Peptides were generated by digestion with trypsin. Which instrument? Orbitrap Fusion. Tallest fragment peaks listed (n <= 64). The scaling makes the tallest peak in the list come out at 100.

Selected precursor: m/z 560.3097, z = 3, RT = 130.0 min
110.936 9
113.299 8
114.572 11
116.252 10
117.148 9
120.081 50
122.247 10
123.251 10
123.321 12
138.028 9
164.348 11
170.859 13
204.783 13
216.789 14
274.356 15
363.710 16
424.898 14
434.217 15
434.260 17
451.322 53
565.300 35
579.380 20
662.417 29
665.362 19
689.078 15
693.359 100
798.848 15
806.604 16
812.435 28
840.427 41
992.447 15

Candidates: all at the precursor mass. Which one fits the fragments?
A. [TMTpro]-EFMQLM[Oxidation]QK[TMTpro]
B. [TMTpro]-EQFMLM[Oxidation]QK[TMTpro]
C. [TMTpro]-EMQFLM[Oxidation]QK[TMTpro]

C: [TMTpro]-EMQFLM[Oxidation]QK[TMTpro].

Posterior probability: 0.99
Labelled peaks: {"120.08": "imm F", "363.71": "y3++", "434.26": "b1", "451.32": "y1", "565.30": "b2", "579.38": "y2", "662.42": "y3-CH4SO", "665.36": "a3", "693.36": "b3", "812.44": "a4", "840.43": "b4"}